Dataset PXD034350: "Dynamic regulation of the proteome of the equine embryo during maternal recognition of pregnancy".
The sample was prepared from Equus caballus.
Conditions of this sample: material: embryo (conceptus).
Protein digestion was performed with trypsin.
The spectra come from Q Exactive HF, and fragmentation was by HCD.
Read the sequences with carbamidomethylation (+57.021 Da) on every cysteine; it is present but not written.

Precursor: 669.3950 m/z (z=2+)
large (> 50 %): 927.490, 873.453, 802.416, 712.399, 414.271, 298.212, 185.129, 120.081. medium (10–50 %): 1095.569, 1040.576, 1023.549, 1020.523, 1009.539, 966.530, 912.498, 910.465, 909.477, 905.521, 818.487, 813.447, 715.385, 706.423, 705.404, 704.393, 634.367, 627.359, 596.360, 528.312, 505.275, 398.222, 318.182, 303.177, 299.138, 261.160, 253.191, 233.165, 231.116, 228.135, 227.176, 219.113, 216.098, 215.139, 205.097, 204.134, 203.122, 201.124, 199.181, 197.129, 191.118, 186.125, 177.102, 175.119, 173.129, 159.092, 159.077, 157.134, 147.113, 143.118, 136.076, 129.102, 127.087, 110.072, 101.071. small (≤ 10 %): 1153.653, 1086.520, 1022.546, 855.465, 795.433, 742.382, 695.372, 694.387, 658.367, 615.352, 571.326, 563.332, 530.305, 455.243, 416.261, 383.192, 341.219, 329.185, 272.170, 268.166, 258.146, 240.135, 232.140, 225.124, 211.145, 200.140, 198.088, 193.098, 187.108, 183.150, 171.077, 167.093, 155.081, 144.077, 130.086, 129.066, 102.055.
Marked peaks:
y1-H2O+	129.102
y1-NH3+	130.086
y1+	147.113
a2+	157.134
b2+	185.129
y2-H2O+	186.125
y2-NH3+	187.108
y2+	204.134
int(PLG)	268.166
b3+	298.212
int(PSN)	299.138
int(LNT)	329.185
int(ILN)	341.219
y8-H2O++	398.222
y4+	414.271
y9-H2O++	455.243
y5+	528.312
y6+	615.352
y7-H2O+	694.387
y7-NH3+	695.372
y7+	712.399
y8-H2O+	795.433
y8+	813.447
y9-H2O+	909.477
y9-NH3+	910.465
y9+	927.490
y10-NH3+	1023.549
y10+	1040.576
y11+	1153.653
Ranking:
1) ALILNTPSNPLGK, 0.99
Precursor mass error: +3.0 ppm
Share of listed intensity explained: 40%
Bond coverage: 10 of 12
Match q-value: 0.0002
Protein: Kynurenine--oxoglutarate transaminase 1 (KYAT1, A0A3Q2H247)
Location: 279-291
Measured neutral mass: 1336.775 Da